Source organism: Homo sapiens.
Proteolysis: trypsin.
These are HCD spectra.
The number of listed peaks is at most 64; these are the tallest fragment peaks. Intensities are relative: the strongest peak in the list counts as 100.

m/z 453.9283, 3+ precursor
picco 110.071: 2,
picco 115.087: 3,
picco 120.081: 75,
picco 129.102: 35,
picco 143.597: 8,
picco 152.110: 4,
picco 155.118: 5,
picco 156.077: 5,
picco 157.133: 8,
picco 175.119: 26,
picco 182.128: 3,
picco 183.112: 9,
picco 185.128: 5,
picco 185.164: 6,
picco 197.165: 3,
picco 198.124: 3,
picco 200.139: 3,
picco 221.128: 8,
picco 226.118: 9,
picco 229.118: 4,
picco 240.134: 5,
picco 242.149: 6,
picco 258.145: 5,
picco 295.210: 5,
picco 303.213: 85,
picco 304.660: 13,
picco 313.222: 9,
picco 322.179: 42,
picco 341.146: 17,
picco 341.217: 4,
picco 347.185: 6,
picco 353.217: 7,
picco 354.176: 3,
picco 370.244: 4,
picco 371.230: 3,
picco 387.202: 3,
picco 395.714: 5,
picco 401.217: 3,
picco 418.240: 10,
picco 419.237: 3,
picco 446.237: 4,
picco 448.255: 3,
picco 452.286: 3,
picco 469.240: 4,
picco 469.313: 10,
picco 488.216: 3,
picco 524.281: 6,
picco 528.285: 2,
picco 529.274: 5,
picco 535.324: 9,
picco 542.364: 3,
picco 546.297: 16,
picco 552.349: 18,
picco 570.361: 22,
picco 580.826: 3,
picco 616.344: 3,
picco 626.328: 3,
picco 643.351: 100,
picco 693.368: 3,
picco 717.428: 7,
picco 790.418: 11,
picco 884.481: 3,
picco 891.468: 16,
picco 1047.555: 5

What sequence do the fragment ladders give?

The neutral mass is 1358.763 Da for the 3+ precursor at m/z 453.9283.

Here is the y series, read from the C-terminus and starting from water plus a proton (19.018):
y1 175.119: +156.101 = R
y2 303.213: +128.094 = K
y3 418.240: +115.027 = D
y4 546.297: +128.057 = Q
y5 643.351: +97.054 = P
y6 790.418: +147.067 = F
y7 891.468: +101.050 = T
y 1047.555: +156.087 = possibly R, or G + V (order not shown)
Mass difference, last y ion to MH+: 312.22 = a gap consistent with R + R

Beginning at a proton (1.007), read the b ions from the N-terminus:
b2 200.139: +199.132 = possibly A + K (order not shown)
b3 313.222: +113.083 = L/I
b4 370.244: +57.022 = G
b5 469.313: +99.069 = V
b6 570.361: +101.048 = T
b7 717.428: +147.067 = F

Combined: <gap 199.132>LGVTFPQDKR. These steps give only the mass of each gap. Any L could be I.

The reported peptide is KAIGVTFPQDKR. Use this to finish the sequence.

199.132: KA, 199.132 by calculation
Total: 1358.767 Da calculated, 1358.763 Da from the precursor.

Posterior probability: 0.99
Peak labels:
| m/z | ion |
|---|---|
| 643.351 | y5 |
| 303.213 | y2 |
| 120.081 | Imm-F |
| 322.179 | y5²⁺ |
| 175.119 | y1 |
| 570.361 | b6 |
| 552.349 | b6-H2O |
| 341.146 | internal-PQD |
| 546.297 | y4 |
| 891.468 | y7 |
| 790.418 | y6 |
| 469.313 | b5 |
| 418.240 | y3 |
| 226.118 | internal-PQ |
| 183.112 | b2-NH3 |
| 313.222 | b3 |
| 157.133 | internal-AI-CO |
| 143.597 | y2-NH3²⁺ |
| 717.428 | b7 |
| 353.217 | b4-NH3 |
| 242.149 | internal-AIG |
| 524.281 | y9²⁺ |
| 185.128 | internal-AI |
| 1047.555 | y9 |
| 240.134 | internal-GVT-H2O |
| 395.714 | y6²⁺ |
| 295.210 | b3-H2O |
| 258.145 | internal-GVT |
| 529.274 | y4-NH3 |
| 341.217 | internal-AIGV |
| 370.244 | b4 |
| 469.240 | internal-PQDK |
| 446.237 | y7²⁺ |
| 152.110 | y2²⁺ |
| 580.826 | y10²⁺ |
| 200.139 | b2 |
| 448.255 | parent-NH3³⁺ |
| 626.328 | y5-NH3 |
| 371.230 | internal-IGVT |
| 616.344 | y11²⁺ |
| 542.364 | a6 |
| 401.217 | y3-NH3 |
| 387.202 | y6-NH3²⁺ |
| 182.128 | b2-H2O |
| 198.124 | internal-PQ-CO |
| 452.286 | b5-NH3 |
| 488.216 | internal-FPQD |
| 528.285 | y4-H2O |